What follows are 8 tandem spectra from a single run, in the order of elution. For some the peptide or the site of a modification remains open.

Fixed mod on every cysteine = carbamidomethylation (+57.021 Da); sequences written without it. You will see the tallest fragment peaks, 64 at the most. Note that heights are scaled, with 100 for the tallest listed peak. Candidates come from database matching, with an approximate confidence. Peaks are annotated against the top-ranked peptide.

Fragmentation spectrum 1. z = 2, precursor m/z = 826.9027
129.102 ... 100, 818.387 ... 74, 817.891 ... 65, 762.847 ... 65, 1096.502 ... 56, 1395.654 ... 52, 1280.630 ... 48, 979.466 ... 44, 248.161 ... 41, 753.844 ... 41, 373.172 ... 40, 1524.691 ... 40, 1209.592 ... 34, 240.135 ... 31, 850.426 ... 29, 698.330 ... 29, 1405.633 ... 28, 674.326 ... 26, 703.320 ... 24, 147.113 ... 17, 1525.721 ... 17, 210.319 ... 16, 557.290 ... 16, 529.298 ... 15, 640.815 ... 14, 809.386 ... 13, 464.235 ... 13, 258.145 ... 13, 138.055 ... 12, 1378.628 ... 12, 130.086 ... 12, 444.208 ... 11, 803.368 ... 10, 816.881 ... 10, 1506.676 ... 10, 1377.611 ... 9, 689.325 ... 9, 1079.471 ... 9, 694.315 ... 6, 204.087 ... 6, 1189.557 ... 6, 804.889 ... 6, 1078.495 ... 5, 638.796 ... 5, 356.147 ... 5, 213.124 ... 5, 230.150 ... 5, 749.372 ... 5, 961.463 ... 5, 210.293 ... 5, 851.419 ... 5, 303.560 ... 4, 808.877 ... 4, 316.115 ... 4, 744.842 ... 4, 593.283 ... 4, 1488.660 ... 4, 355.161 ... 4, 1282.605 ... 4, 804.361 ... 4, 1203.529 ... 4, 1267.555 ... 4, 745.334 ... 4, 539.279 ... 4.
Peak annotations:
147.113  y1
248.161  y2
464.235  y4
593.283  y5
749.372  y6
850.426  y7
979.466  y8
258.145  b2
373.172  b3
444.208  b4
557.290  b5
129.102  y1-H2O
130.086  y1-NH3
961.463  y8-H2O
1189.557  y10-NH3
240.135  b2-H2O
355.161  b3-H2O
356.147  b3-NH3
539.279  b5-H2O
230.150  a2
529.298  a5
816.881  parent-NH3++
316.115  internal-EDA
Matches:
1. KEDALNETRESETK at M+3 - 0.65
2. KEDALN(+0.98)ETRESETK at M+2 - 0.25

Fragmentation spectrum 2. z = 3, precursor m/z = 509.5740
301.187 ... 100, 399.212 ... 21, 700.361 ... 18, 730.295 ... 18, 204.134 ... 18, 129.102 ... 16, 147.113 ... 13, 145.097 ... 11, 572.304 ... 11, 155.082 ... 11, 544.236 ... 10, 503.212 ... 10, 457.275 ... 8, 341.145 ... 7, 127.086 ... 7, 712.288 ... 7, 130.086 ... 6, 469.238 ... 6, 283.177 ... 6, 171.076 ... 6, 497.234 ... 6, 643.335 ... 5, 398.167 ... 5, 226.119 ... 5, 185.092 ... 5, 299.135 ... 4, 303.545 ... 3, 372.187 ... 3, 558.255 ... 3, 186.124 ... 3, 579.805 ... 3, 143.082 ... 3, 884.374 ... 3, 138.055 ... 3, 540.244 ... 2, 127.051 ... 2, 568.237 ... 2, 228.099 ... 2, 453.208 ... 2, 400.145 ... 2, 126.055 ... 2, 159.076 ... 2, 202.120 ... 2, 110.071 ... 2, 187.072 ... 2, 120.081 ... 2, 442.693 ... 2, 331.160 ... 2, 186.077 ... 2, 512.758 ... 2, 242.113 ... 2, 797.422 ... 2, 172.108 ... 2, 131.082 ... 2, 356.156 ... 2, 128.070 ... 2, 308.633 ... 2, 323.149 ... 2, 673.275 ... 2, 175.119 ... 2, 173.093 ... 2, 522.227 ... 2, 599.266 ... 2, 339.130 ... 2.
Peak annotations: no assignments
Matches: unknown

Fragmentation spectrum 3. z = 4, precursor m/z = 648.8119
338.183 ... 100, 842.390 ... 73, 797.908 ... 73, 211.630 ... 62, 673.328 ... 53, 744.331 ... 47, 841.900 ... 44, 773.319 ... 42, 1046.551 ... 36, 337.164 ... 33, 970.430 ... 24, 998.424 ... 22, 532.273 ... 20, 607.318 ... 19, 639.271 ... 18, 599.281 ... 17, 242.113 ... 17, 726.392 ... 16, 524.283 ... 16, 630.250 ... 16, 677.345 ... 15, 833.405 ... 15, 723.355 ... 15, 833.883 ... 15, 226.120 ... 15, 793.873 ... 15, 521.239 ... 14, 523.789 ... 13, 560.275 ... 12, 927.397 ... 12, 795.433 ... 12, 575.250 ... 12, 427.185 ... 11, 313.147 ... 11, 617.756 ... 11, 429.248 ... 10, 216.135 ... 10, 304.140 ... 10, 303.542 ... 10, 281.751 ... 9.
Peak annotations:
429.248  y5
795.433  y9
1046.551  y12
523.789  y12++
677.345  y15++
797.908  y18++
532.273  y18+++
833.405  y19++
607.318  y21+++
773.319  b8
927.397  b10
998.424  b11
970.430  a11
226.120  internal-PGA
242.113  internal-GSP
Matches:
1. GDRGENGSPGAP(+15.99)GAP(+15.99)GHPGPP(+15.99)GPVGPAGK - 0.30
2. something unlisted - 0.70

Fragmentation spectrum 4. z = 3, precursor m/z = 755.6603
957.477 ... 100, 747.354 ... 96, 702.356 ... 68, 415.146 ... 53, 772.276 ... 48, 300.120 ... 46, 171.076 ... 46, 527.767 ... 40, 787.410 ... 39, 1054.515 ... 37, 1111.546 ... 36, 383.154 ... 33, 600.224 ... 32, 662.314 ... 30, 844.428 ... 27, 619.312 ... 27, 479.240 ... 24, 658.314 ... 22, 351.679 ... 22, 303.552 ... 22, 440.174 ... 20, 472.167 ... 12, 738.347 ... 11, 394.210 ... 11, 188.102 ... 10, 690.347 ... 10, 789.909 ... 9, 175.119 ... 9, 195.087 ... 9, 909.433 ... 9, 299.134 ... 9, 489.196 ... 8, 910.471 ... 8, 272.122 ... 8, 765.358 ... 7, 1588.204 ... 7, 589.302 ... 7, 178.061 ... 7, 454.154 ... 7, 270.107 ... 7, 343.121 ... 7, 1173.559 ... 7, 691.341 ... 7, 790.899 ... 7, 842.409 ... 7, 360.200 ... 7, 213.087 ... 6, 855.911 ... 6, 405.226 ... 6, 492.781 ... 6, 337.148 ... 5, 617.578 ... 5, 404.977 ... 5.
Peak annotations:
175.119  y1
360.200  y3
619.312  y6
690.347  y7
787.410  y8
394.210  y8++
844.428  y9
957.477  y10
479.240  y10++
1054.515  y11
527.767  y11++
1111.546  y12
662.314  y14++
747.354  y16++
343.121  b4
472.167  b5
772.276  b8
738.347  y16-H2O++
454.154  b5-H2O
171.076  internal-P(+15.99)G
213.087  internal-PD
270.107  internal-GPD
299.134  internal-GQP(+15.99)
300.120  internal-P(+15.99)GE
383.154  internal-P(+15.99)GPD
415.146  internal-DP(+15.99)GE
440.174  internal-P(+15.99)GPDG
600.224  internal-P(+15.99)GEDGQ
Matches:
1. GDP(+15.99)GEDGQP(+15.99)GPDGPP(+15.99)GPAGTTGQR - 0.70
2. something unlisted - 0.30

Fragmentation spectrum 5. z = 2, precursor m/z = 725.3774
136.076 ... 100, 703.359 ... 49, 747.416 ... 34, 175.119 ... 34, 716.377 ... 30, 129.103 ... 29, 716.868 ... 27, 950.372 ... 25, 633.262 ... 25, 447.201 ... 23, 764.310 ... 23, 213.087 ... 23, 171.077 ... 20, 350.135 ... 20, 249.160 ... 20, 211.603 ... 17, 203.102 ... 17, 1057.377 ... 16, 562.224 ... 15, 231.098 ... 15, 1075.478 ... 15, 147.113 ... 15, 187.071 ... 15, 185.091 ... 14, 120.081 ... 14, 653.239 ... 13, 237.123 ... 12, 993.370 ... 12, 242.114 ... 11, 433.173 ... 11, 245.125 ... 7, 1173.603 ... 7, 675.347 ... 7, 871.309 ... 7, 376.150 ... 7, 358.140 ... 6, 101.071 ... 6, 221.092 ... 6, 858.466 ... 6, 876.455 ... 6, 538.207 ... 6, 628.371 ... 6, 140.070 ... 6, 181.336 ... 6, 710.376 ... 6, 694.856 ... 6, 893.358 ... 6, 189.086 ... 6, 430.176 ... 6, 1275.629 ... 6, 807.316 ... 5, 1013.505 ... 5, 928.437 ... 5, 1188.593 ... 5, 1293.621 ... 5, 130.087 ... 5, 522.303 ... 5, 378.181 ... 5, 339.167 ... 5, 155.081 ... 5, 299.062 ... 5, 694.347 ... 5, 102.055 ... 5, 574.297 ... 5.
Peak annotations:
175.119  y1
522.303  y4
747.416  y6
876.455  y7
189.086  b2
574.297  b6
928.437  b9
1188.593  b11
1275.629  b12
245.125  y2-NH3
1173.603  y10-NH3
171.077  b2-H2O
242.114  b3-H2O
716.377  parent-H2O++
716.868  parent-NH3++
101.071  imm. Q
120.081  imm. F
Matches:
1. TSAGTRQ(+0.98)PQFISR - 0.90
2. TSAGTRQPQ(+0.98)FISR - 0.10

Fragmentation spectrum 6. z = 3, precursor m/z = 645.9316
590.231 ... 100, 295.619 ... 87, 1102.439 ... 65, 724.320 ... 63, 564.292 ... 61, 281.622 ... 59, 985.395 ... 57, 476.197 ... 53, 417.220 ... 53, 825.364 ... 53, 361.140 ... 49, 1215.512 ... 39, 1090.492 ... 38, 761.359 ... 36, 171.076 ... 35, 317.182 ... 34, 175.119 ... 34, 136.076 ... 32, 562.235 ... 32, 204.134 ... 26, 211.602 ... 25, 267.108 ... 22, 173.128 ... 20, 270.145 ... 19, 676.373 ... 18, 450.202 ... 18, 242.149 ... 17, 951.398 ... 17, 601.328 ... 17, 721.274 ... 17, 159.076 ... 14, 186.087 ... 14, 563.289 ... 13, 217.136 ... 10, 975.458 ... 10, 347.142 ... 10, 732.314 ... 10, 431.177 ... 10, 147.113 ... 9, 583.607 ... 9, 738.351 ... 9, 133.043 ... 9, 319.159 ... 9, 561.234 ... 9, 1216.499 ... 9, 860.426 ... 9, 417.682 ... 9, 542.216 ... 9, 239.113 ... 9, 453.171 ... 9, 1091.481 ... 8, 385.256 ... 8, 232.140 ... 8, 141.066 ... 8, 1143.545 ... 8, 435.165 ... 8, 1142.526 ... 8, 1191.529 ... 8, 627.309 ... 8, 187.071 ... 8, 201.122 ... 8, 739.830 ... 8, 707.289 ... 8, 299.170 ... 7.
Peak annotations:
175.119  y1
232.140  y2
417.220  y4
564.292  y5
724.320  y6
825.364  y7
985.395  y8
267.108  b2
453.171  b4
590.231  b5
295.619  b5++
721.274  b6
361.140  b6++
417.682  b7++
707.289  y6-NH3
435.165  b4-H2O
239.113  a2
562.235  a5
159.076  internal-EG-CO
186.087  internal-GQ
187.071  internal-EG
133.043  imm. C(cam)
Matches:
1. HEEGHMLN(+0.98)CTCFGQGR at M+2 - 0.90

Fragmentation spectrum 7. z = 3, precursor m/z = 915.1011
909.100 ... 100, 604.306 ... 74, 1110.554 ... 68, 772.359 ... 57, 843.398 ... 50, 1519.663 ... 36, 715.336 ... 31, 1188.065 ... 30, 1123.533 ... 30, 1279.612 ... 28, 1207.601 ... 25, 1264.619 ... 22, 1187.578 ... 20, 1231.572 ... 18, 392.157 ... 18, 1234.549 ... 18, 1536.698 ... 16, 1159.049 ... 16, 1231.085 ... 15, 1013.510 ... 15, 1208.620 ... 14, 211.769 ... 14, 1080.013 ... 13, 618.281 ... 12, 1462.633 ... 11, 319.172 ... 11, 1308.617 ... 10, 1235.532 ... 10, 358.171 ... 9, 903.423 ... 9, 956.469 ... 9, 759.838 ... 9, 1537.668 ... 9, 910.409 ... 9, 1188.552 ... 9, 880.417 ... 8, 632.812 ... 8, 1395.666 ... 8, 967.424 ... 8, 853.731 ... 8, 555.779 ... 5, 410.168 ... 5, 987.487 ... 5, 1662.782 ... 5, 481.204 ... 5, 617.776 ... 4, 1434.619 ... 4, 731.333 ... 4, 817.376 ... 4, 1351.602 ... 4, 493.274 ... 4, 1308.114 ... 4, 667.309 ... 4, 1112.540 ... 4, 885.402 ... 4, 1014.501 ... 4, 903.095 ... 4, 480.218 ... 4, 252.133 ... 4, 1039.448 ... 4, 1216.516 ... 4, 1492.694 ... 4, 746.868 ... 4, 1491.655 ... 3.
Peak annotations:
319.172  y3
618.281  y6
715.336  y7
358.171  y7++
772.359  y8
843.398  y9
956.469  y10
1013.510  y11
1110.554  y12
555.779  y12++
1207.601  y13
604.306  y13++
1264.619  y14
632.812  y14++
1395.666  y15
1492.694  y16
746.868  y16++
1662.782  y18
880.417  y19++
1080.013  y23++
1123.533  y24++
1159.049  y25++
1187.578  y26++
1231.085  y27++
1279.612  y28++
1308.114  y29++
1536.698  b17
817.376  b18++
410.168  b5-NH3
480.218  b6-H2O
481.204  b6-NH3
910.409  b10-NH3
967.424  b11-NH3
1234.549  b14-NH3
617.776  b14-NH3++
1462.633  b16-NH3
731.333  b16-H2O++
1519.663  b17-NH3
759.838  b17-H2O++
885.402  b20-H2O++
909.100  parent-H2O+++
252.133  internal-GPP
493.274  internal-PPGLAG
1308.617  y29++ iso1
Matches:
1. QGPSGASGERGPP(+15.99)GPMGPPGLAGPP(+15.99)GESGR - 0.70
2. something unlisted - 0.30

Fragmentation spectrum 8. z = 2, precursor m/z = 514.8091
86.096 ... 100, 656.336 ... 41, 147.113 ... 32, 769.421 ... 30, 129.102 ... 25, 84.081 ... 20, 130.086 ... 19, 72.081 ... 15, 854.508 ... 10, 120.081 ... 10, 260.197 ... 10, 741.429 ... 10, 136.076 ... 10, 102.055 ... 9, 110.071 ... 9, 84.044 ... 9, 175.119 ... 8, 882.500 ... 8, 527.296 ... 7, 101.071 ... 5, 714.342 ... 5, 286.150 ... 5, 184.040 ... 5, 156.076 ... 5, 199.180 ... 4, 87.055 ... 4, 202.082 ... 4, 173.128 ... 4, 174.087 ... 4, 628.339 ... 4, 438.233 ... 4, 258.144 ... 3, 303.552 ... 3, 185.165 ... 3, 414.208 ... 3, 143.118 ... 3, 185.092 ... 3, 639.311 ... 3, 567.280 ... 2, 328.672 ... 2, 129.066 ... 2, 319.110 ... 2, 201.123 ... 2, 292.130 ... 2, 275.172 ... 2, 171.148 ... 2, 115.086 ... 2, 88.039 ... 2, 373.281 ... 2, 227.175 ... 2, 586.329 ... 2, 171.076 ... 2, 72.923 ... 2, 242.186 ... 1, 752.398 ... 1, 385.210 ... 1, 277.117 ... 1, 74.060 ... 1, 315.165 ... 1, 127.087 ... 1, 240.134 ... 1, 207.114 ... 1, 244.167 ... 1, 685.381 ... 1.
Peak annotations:
147.113  y1
260.197  y2
373.281  y3
286.150  b2
414.208  b4
527.296  b5
656.336  b6
328.672  b6++
769.421  b7
385.210  b7++
882.500  b8
129.102  y1-H2O
130.086  y1-NH3
242.186  y2-H2O
854.508  y8-H2O
639.311  b6-NH3
752.398  b7-NH3
628.339  a6
741.429  a7
101.071  internal-GA-CO
129.066  internal-GA
199.180  internal-LI-CO
227.175  internal-LI
84.044  imm. E-H2O
84.081  imm. K-NH3
86.096  imm. L/I
102.055  imm. E
Matches:
1. RQ(+0.98)GALELIK - 0.90

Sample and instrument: Sample origin: Homo sapiens. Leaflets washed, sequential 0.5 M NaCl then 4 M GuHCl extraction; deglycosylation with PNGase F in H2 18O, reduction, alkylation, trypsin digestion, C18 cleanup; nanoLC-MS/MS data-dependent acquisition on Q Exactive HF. Sample details: material: aortic valve leaflet; extract: 4 M guanidine hydrochloride extract (core matrisome), deglycosylated. Digestion: trypsin. Note that the data were acquired on Q Exactive HF with HCD fragmentation.